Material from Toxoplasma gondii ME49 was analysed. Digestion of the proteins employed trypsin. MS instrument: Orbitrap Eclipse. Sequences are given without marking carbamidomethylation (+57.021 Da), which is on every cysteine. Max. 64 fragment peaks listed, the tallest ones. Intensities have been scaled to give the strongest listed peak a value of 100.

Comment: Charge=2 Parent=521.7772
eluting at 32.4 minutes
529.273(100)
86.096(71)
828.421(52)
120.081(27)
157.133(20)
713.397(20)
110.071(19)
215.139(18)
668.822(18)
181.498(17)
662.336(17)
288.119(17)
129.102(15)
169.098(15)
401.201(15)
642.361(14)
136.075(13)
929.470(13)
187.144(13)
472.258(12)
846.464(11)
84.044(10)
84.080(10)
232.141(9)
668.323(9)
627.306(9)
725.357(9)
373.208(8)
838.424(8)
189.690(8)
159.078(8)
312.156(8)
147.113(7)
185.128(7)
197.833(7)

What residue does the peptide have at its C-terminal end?
R = arginine.

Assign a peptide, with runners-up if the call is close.
LTDALPAEGR
Match probability: 0.90

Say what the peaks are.
84.044 imm. E-H2O | 86.096 imm. L/I | 157.133 int(AL-CO) | 169.098 int(PA) | 185.128 int(AL) | 187.144 a2 | 215.139 b2 | 232.141 y2 | 288.119 int(TDA) | 312.156 b3-H2O | 373.208 a4 | 401.201 b4 | 529.273 y5 | 642.361 y6 | 713.397 y7 | 828.421 y8 | 929.470 y9

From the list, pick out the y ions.
y2, y5, y6, y7, y8 and y9.

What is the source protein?
Uncharacterized protein (TGME49_277710, S8ESZ0), residues 524 to 533.

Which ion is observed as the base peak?
m/z 529.273: y5, the last 5 residues (PAEGR), charge 1+.